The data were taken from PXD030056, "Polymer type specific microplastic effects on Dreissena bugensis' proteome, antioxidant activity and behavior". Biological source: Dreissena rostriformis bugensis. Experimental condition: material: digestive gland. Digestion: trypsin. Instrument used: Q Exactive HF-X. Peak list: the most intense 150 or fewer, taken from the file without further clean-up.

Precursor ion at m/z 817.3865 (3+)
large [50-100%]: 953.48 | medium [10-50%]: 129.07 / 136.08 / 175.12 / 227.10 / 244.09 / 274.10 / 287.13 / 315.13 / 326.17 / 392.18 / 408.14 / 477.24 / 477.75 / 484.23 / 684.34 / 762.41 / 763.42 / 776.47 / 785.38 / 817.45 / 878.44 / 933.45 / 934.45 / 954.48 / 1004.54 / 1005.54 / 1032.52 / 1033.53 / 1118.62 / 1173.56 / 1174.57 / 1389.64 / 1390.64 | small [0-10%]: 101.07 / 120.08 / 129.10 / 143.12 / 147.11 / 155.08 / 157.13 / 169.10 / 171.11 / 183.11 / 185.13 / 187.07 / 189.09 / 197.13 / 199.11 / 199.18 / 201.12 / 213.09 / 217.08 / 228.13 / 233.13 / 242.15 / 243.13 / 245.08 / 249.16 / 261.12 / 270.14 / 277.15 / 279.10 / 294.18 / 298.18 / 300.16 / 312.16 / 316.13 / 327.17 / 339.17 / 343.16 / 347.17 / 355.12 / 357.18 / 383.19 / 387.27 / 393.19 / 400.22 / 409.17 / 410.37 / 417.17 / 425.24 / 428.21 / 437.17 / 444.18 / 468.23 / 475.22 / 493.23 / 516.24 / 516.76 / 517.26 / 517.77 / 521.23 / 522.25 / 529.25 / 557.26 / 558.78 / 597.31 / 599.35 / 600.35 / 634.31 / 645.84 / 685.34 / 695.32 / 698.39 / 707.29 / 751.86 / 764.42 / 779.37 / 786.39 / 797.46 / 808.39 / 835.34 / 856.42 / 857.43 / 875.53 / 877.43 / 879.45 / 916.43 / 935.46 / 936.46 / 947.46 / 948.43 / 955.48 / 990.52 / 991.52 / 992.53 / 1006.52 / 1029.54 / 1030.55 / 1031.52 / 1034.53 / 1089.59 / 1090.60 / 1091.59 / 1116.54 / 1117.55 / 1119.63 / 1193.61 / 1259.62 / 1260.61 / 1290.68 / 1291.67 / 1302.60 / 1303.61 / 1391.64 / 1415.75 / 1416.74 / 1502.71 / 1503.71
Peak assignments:
ion	m/z
y1+ +R	175.12
y3+ +GD	347.17
y4+ +H	484.23
y5+ +I	597.31
y6+ +S	684.34
y7+ +T	785.38
y8+ +A	856.42
y9+ +P	953.48
y9++	477.24
y10+ +Y	1116.54
y10++	558.78
y11+ +G	1173.56
y12+ +E	1302.60
y13+ +S	1389.64
y13++	695.32
y14+ +I	1502.71
y14++	751.86
y17++ +DYL	947.46
b2+ +GA	129.07
b3+ +D	244.09
b4+ +A	315.13
b5+ +L	428.21
b6+ +E	557.26
b8+ +DY	835.34
b9+ +L	948.43
y9-H2O++	468.23
a2+	101.07
a4+	287.13
a5+	400.22
internal AL-CO	157.13
internal PA	169.10
internal IS-H2O	183.11
internal AL	185.13
internal AD	187.07
internal TS	189.09
internal IS	201.12
internal SE	217.08
internal YP-CO	233.13
internal LE	243.13
internal ED	245.08
internal YL-CO	249.16
internal YP	261.12
internal PAT	270.14
internal SEG	274.10
internal YL	277.15
internal DY	279.10
internal DAL	300.16
internal PATS	357.18
internal DYL	392.18
internal EDY	408.14
internal SEGY	437.17
internal LEDY	521.23
Y immonium	136.08
b4+ M+1	316.13
internal DYL M+1	393.19
y9++ M+1	477.75
y6+ M+1	685.34
y7+ M+1	786.39
y9+ M+1	954.48
y9+ M+2	955.48
y10+ M+1	1117.55
y11+ M+1	1174.57
y12+ M+1	1303.61
y13+ M+1	1390.64
y13+ M+2	1391.64
y14+ M+1	1503.71
Best candidate: GADALEDYLISEGYPATSIHGDR 0.99
Elemental formula: C106H160N28O39 | Theoretical neutral mass: 2449.1397 Da | Cleavages seen: 19 of 22 | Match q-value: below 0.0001 | Neutral mass: 2449.138 Da
Likely interfering peptide: RGYLQSGGNVPEVVLDYPDLVR, 3+, precursor 816.09. Ions: y3+ 387.27, y5+ 599.35, y6+ 762.41, b9+ 933.45, y8+ 990.52, b10+ 1032.52, y9+ 1089.59